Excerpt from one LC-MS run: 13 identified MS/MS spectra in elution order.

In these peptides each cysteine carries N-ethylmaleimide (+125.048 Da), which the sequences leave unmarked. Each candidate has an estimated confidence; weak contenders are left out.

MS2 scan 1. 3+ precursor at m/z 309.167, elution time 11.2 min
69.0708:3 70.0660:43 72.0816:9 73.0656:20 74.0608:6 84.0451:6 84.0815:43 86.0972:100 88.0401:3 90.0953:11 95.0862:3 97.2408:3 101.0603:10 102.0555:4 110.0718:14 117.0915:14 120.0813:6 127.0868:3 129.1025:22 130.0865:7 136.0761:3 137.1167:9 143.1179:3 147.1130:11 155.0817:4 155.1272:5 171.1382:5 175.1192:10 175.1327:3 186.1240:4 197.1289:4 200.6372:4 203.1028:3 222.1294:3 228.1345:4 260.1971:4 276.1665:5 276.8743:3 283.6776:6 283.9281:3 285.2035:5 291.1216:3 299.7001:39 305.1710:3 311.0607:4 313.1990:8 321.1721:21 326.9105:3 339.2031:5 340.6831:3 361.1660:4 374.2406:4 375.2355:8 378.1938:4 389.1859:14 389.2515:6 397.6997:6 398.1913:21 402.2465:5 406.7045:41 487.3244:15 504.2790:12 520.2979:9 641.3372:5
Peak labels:
ion	m/z
y1 +R	175.12
y2 +T	276.17
y3 +V	375.24
y4 +E	504.28
y5 +H	641.34
y5^2	321.17
y6^2 +N	378.19
y7^2 +G	406.70
y7-H2O^2	397.70
y7-NH3^2	398.19
a2	143.12
immonium V	72.08
immonium T	74.06
immonium E-H2O	84.05
immonium L/I	86.10
immonium E	102.06
immonium H	110.07
Candidate: LGNHEVTR
Conf.: very high, 99%
Elemental formula: C38H64N14O13; Matched intensity: 41%; Bonds covered: 7 of 7; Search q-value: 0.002; Precursor neutral mass: 924.479 Da

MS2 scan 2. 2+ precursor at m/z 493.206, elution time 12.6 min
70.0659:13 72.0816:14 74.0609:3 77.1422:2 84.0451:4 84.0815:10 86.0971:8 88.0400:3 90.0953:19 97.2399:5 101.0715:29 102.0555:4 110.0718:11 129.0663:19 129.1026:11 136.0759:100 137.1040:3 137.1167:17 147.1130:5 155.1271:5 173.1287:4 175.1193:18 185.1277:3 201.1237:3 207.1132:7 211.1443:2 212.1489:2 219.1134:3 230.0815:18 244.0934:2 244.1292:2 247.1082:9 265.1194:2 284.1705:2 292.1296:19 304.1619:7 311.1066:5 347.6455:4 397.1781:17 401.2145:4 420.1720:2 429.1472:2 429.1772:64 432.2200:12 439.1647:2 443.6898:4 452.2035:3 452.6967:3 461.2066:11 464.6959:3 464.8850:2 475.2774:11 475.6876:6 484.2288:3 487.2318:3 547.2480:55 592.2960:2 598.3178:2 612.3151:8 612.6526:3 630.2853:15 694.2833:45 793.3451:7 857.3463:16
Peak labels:
ion	m/z
y1 +R	175.12
y2 +E	304.16
y3 +Q	432.22
y4 +D	547.25
y5 +M(ox)	694.28
y5^2	347.65
y6 +Y	857.35
y6^2	429.18
y7^2 +A	464.70
b2 +GA	129.07
b3 +Y	292.13
b4 +M(ox)	439.16
y4-H2O^2	265.12
y5-CH4SO	630.29
y6-CH4SO	793.35
y6-CH4SO^2	397.18
y6-H2O^2	420.17
a2	101.07
precursor-CH4SO^2	461.21
int. DQ	244.09
int. YM(ox)	311.11
immonium E-H2O	84.05
immonium D	88.04
immonium E	102.06
immonium Y	136.08
Candidate: GAYM(ox)DQER
Conf.: very high, 99%
Elemental formula: C39H60N12O16S; Matched intensity: 67%; Bonds covered: 7 of 7; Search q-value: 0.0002; Precursor neutral mass: 984.397 Da

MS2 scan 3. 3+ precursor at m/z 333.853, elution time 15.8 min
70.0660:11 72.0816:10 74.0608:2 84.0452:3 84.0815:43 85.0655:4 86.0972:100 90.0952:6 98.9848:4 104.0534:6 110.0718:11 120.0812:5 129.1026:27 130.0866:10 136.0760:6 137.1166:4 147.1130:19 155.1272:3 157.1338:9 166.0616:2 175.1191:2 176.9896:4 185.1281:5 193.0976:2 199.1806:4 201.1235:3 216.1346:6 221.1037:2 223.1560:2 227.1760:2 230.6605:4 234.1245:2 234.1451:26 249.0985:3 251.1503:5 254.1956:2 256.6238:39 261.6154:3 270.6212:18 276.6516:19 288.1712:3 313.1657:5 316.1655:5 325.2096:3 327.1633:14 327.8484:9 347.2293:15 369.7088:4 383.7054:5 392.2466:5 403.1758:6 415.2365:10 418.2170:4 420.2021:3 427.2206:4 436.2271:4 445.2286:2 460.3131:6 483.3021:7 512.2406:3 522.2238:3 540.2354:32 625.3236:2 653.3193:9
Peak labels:
ion	m/z
y1 +K	147.11
y1^2	74.06
y2 +S	234.15
y3 +I	347.23
y4 +L	460.31
y4^2	230.66
b3 +MRD	403.18
b4 +H	540.24
b4^2	270.62
b5 +L	653.32
b5^2	327.16
b6^2 +I	383.71
b7^2 +S	427.22
y1-H2O	129.10
y1-NH3	130.09
y2-H2O	216.13
b4-H2O	522.22
b4-H2O^2	261.62
b7-H2O^2	418.22
a4	512.24
a5	625.32
precursor-H2O^3	327.85
int. LI-CO	199.18
int. IS	201.12
int. HL-CO	223.16
int. LI	227.18
int. HL	251.15
immonium K-NH3	84.08
immonium L/I	86.10
immonium M	104.05
immonium H	110.07
Candidate: MRDHLISK
Conf.: very high, 99%
Elemental formula: C42H74N14O12S; Matched intensity: 67%; Bonds covered: 5 of 7; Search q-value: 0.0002; Precursor neutral mass: 998.537 Da

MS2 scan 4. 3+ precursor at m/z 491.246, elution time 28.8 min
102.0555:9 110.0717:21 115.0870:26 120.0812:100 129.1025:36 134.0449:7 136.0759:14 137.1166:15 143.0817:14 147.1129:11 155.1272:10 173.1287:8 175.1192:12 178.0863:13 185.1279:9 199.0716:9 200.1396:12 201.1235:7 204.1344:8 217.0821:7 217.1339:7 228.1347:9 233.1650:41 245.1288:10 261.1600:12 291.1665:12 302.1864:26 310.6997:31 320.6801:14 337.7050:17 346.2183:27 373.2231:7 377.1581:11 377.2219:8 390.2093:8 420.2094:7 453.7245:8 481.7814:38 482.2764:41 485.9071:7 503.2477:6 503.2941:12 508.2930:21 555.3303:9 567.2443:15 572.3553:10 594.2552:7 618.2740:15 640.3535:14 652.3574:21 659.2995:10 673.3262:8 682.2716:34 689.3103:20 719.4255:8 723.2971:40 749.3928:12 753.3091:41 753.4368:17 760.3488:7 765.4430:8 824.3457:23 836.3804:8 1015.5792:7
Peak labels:
ion	m/z
y1 +K	147.11
y2 +G	204.13
y3 +S	291.17
y4 +E	420.21
y5 +M(ox)	567.24
y6 +D	682.27
y7 +A	753.31
y7^2	377.16
y8 +A	824.35
b2^2 +KK	129.10
b6	719.43
y5-CH4SO	503.25
y6-CH4SO	618.27
y7-CH4SO	689.31
y8-CH4SO	760.35
int. KPF	373.22
immonium E	102.06
immonium F	120.08
Candidate: KKPFFAADM(ox)ESGK
Conf.: very high, 99%
Elemental formula: C66H102N16O20S; Matched intensity: 35%; Bonds covered: 9 of 12; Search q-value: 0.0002; Precursor neutral mass: 1470.716 Da

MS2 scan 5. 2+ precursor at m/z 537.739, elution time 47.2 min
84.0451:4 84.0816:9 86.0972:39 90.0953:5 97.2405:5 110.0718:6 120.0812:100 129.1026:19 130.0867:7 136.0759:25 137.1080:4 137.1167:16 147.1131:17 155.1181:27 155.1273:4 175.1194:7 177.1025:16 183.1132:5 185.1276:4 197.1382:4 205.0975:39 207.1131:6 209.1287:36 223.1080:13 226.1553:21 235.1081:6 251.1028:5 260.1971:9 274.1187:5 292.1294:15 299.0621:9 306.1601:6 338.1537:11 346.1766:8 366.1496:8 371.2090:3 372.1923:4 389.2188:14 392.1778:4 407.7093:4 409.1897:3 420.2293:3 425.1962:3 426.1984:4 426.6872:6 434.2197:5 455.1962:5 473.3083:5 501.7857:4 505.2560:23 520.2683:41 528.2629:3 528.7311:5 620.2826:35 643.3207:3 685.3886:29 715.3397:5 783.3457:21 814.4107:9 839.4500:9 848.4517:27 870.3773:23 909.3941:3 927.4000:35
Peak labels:
ion	m/z
y1 +R	175.12
y2 +M	306.16
y3 +Q	434.22
y4 +A	505.26
y5 +D	620.28
y6 +Y	783.35
y6^2	392.18
y7 +S	870.38
y8 +G	927.40
b2 +FG	205.10
b3 +S	292.13
b4 +Y	455.20
y7-H2O^2	426.69
y8-H2O	909.39
b3-H2O	274.12
a2	177.10
precursor-H2O^2	528.73
int. SY-CO	223.11
int. SY	251.10
immonium Q-NH3	84.05
immonium F	120.08
immonium Y	136.08
Candidate: FGSYDAQMR
Conf.: very high, 99%
Elemental formula: C46H67N13O15S; Matched intensity: 47%; Bonds covered: 8 of 8; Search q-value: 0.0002; Precursor neutral mass: 1073.463 Da

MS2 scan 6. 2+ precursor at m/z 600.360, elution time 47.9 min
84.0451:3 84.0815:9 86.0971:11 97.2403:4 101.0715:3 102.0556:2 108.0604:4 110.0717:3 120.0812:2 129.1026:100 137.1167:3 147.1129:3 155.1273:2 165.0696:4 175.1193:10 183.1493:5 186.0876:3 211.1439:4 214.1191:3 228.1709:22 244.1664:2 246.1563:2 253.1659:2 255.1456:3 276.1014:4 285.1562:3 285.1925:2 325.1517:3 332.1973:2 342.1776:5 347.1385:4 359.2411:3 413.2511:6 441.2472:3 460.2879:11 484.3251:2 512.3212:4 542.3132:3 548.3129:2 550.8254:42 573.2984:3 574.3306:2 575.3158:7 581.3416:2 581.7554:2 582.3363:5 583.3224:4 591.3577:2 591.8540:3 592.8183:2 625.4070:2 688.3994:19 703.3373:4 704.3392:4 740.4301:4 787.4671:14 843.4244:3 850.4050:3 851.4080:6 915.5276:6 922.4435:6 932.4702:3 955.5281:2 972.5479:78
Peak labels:
ion	m/z
y1 +R	175.12
y2 +A	246.16
y3 +L	359.24
y4 +T	460.29
y5 +D	575.32
y6 +L	688.40
y7 +V	787.47
y8 +Q	915.53
y9 +G	972.55
y10^2 +K	550.83
b2 +VK	228.17
b3 +G	285.19
b4 +Q	413.25
b5 +V	512.32
b6 +L	625.41
b7 +D	740.43
y9-NH3	955.53
y10-NH3^2	542.31
b2-NH3	211.14
a5	484.33
precursor-H2O^2	591.36
int. GQ	186.09
int. GQV	285.16
immonium Q-NH3	84.05
immonium K-NH3	84.08
immonium L/I	86.10
immonium Q	101.07
Candidate: VKGQVLDTLAR
Conf.: very high, 99%
Elemental formula: C52H94N16O16; Matched intensity: 56%; Bonds covered: 10 of 10; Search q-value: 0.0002; Precursor neutral mass: 1198.705 Da

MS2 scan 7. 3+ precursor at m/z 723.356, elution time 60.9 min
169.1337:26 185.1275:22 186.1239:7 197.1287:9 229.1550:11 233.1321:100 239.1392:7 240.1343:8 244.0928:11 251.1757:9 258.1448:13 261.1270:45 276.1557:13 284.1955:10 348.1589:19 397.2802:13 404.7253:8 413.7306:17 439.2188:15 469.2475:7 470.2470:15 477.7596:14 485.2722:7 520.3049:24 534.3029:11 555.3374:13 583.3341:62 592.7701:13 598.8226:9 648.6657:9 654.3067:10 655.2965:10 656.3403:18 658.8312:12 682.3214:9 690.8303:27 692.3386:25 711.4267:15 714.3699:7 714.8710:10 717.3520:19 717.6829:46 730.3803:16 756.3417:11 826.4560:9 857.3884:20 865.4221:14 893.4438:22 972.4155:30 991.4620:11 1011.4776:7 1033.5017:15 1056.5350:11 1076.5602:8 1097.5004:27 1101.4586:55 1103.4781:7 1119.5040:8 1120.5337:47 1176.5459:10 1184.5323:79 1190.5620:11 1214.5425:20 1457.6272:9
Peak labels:
ion	m/z
y2 +EK	276.16
y3 +Y	439.22
y5 +SE	655.30
y6 +T	756.34
y7 +T	857.39
y8 +D	972.42
y9 +E	1101.46
y10 +I	1214.54
y12 +DQ	1457.63
b4	470.25
b5 +I	583.33
b6 +K	711.43
b7 +D	826.46
b7^2	413.73
b8^2 +Q	477.76
b9^2 +I	534.30
b10^2 +E	598.82
b11^2 +D	656.34
b15^2	865.42
b17^2 +YE	1011.48
y2-H2O	258.14
b7-H2O^2	404.73
b8-NH3^2	469.25
a5	555.34
precursor-H2O^3	717.35
precursor-NH3^3	717.68
int. QIKD	485.27
Candidate: RANQIKDQIEDTTSEYEK
Conf.: very high, 99%
Elemental formula: C90H146N26O36; Matched intensity: 41%; Bonds covered: 13 of 17; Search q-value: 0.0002; Precursor neutral mass: 2167.046 Da

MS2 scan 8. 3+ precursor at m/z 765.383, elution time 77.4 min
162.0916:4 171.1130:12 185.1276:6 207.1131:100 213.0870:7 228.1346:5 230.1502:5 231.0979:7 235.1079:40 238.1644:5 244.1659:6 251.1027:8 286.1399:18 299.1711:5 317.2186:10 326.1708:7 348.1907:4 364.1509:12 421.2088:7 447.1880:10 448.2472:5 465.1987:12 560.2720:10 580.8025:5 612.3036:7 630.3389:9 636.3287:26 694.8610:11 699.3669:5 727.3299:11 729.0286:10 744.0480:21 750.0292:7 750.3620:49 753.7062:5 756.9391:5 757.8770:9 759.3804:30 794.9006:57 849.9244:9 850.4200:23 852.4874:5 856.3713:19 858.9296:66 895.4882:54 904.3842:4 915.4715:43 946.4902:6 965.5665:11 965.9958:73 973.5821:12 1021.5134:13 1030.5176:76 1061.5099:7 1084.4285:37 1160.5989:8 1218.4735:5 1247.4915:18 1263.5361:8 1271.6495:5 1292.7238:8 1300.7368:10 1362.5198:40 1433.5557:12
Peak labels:
ion	m/z
y3 +GLK	317.22
y11^2	630.34
y12^2 +E	694.86
y13^2 +E	759.38
y14^2 +A	794.90
y15^2 +Q	858.93
y16^2 +L	915.47
y17^2 +T	966.00
y18^2 +E	1030.52
b2 +SF	235.11
b3 +E	364.15
b4 +T	465.20
y15-H2O^2	849.92
y15-NH3^2	850.42
y18-H2O^2	1021.51
b4-H2O	447.19
b5-H2O	560.27
a2	207.11
int. GL	171.11
int. ET-H2O	213.09
int. ET	231.10
Candidate: SFETLQAEESRQEQNTVGLK
Conf.: high, 90%
Elemental formula: C96H156N28O37; Matched intensity: 55%; Bonds covered: 9 of 19; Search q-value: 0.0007; Precursor neutral mass: 2293.127 Da

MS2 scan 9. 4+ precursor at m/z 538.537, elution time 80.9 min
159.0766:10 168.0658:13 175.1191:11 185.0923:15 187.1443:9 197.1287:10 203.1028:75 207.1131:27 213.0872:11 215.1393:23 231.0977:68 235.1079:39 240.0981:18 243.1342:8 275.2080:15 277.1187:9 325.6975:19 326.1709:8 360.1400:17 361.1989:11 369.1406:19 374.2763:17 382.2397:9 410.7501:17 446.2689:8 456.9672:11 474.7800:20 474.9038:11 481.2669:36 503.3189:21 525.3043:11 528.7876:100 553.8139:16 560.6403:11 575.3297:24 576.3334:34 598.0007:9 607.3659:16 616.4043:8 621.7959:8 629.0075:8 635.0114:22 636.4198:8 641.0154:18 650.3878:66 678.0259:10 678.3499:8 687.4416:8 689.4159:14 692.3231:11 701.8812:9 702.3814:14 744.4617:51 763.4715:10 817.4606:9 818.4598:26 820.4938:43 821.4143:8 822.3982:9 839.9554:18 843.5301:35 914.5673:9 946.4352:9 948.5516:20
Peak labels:
ion	m/z
y2 +KK	275.21
y3 +V	374.28
y4 +E	503.32
y5 +F	650.39
y5^2	325.70
y6 +L	763.47
y6^2	382.24
y7 +G	820.49
y7^2	410.75
y8^2 +A	446.27
y9 +G	948.55
y9^2	474.78
y10^2 +T	525.30
y11^2 +G	553.81
y16^2	839.96
y17^3 +L	598.00
y18^3 +E	641.02
b2 +TE	231.10
b3 +E	360.14
b8	946.44
b2-H2O	213.09
b12-H2O^2	621.80
a2	203.10
int. GT	159.08
int. LT-CO	187.14
int. LT-H2O	197.13
int. LT	215.14
int. EL	243.13
int. FE	277.12
Candidate: TEELTEKDVGTGAGLFEVKK
Conf.: very high, 99%
Elemental formula: C94H155N23O34; Matched intensity: 47%; Bonds covered: 14 of 19; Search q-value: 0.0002; Precursor neutral mass: 2150.119 Da
Probable second peptide in the scan: YAVGAAATILK, charge 2, m/z 539.32; its peaks: b2 235.11, y6 616.40, y7 687.44, y8 744.46, y9 843.53, y10 914.57

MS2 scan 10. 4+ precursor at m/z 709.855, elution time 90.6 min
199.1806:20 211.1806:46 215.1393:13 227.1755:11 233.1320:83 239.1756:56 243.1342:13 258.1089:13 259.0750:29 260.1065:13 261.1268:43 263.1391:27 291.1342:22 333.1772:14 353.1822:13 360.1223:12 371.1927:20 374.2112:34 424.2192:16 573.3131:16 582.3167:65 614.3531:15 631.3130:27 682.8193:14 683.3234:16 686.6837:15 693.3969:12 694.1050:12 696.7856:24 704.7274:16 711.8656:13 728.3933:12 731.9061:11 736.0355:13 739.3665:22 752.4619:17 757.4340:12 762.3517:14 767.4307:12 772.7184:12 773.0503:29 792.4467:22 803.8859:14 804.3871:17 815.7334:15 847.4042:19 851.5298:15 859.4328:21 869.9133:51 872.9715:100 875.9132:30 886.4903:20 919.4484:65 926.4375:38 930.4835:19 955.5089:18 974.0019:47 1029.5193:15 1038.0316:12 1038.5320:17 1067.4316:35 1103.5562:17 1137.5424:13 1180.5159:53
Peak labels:
ion	m/z
y3 +ADK	333.18
y6 +PAI	614.35
y7 +N	728.39
y13^2	731.91
y14^2 +A	767.43
y16^2 +PN	872.97
y16^3	582.32
y17^2 +D	930.48
y18^2 +S	974.00
y19^2 +Q	1038.03
y20^2 +M	1103.56
y20^3	736.04
y23^3 +LEQ	859.43
b2 +M(ox)I	261.13
b3 +L	374.21
b5 +EQ	631.31
b6 +M	762.35
y19-NH3^2	1029.52
a2	233.13
int. LEQ-H2O	353.18
int. LEQ	371.19
y19^2 M+1	1038.53
Candidate: M(ox)ILEQMQSDPNAVKEHLQNPAIADK
Conf.: very high, 99%
Elemental formula: C120H198N34O41S2; Matched intensity: 40%; Bonds covered: 12 of 24; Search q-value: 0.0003; Precursor neutral mass: 2835.391 Da

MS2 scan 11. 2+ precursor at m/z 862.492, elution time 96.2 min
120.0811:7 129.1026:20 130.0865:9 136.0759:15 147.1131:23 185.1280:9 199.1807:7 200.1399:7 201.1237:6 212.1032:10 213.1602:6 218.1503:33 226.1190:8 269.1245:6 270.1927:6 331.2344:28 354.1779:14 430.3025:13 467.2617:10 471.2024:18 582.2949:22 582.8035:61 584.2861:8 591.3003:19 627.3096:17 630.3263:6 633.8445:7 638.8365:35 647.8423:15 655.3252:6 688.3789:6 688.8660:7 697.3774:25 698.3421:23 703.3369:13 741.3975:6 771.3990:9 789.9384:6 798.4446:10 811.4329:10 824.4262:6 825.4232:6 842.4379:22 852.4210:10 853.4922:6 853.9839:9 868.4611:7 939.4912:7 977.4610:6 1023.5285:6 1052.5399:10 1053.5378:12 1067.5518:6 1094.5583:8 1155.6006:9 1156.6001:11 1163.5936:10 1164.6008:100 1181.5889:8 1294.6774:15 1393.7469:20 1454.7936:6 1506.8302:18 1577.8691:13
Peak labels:
ion	m/z
y1 +K	147.11
y2 +A	218.15
y3 +L	331.23
y4 +V	430.30
y14	1454.79
b2 +LR	270.19
b9	1023.53
b10 +A	1094.56
b11 +S	1181.59
b11^2	591.30
b12 +I	1294.68
b12^2	647.84
b13 +V	1393.75
b13^2	697.38
b14 +L	1506.83
b15 +A	1577.87
y1-H2O	129.10
y1-NH3	130.09
y2-H2O	200.14
y2-NH3	201.12
b11-H2O^2	582.29
b12-H2O^2	638.84
b13-NH3^2	688.87
precursor-H2O^2	853.49
precursor-NH3^2	853.98
int. LA	185.13
int. IV	213.16
Candidate: LRGPENENLASIVLAK
Conf.: very high, 99%
Elemental formula: C75H130N22O24; Matched intensity: 44%; Bonds covered: 8 of 15; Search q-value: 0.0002; Precursor neutral mass: 1722.969 Da

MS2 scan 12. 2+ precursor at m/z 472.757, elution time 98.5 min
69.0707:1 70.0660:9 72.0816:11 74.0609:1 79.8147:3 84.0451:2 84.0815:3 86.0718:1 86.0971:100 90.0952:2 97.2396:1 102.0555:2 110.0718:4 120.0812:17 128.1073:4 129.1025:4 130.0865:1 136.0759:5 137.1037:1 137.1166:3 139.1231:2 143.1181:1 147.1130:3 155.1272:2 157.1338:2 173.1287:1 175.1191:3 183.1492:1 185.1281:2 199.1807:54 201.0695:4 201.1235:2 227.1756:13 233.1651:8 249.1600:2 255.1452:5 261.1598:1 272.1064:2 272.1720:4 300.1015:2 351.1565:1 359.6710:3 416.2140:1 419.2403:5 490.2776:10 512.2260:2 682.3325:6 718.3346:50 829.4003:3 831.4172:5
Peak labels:
ion	m/z
y1 +R	175.12
y2 +P	272.17
y3 +F	419.24
y4 +A	490.28
y5 +C	718.33
y5^2	359.67
y6 +I	831.42
y6^2	416.21
b2 +LI	227.18
y2-NH3	255.15
y5-NH3^2	351.16
a2	199.18
int. CA-CO	272.11
int. CA	300.10
immonium P	70.07
immonium L/I	86.10
immonium F	120.08
Candidate: LICAFPR
Conf.: very high, 99%
Elemental formula: C44H69N11O10S; Matched intensity: 76%; Bonds covered: 6 of 6; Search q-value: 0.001; Precursor neutral mass: 943.499 Da

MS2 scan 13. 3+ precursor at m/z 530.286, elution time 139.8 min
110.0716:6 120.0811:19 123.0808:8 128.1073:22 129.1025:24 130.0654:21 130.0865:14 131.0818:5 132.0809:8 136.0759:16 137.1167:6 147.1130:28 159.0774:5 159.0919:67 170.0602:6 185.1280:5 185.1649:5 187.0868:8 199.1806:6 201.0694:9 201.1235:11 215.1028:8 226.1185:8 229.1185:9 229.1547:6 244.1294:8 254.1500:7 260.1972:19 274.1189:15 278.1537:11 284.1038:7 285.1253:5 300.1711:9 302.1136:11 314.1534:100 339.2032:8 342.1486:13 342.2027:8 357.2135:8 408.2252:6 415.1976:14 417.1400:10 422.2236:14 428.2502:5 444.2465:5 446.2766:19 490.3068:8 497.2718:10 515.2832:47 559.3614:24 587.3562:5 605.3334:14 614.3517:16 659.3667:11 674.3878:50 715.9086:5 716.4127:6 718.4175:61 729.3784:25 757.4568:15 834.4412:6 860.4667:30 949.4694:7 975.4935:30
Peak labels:
ion	m/z
y1 +K	147.11
y2 +L	260.20
y3 +W	446.28
y4 +L	559.36
y5 +D	674.39
y6 +W	860.47
y7 +D	975.49
b2 +DK	244.13
b3 +L	357.21
b4 +S	444.25
b5 +A	515.28
b6 +V	614.35
b7 +D	729.38
y1-H2O	129.10
y1-NH3	130.09
y6-NH3^2	422.22
b2-H2O	226.12
b3-H2O	339.20
b5-H2O	497.27
int. SA-CO	131.08
int. SA	159.08
int. LS	201.12
int. VD	215.10
int. DL	229.12
int. DW-CO	274.12
int. LW	300.17
int. DW	302.11
int. WDL	415.20
int. DWD	417.14
immonium W	159.09
Candidate: DKLSAVDWDLWLK
Conf.: very high, 99%
Elemental formula: C75H113N17O21; Matched intensity: 55%; Bonds covered: 11 of 12; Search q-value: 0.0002; Precursor neutral mass: 1587.836 Da

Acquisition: Material from Drosophila melanogaster was analysed. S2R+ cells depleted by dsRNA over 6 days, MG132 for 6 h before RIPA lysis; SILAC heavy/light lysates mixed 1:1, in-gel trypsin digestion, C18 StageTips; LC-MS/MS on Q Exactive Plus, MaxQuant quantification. The sample: strain: S2R+; material: cells; silac mix: Hakai knockdown (heavy) vs lacZ control knockdown (light), forward. Enzyme: trypsin. Which instrument and fragmentation? Q Exactive Plus and HCD.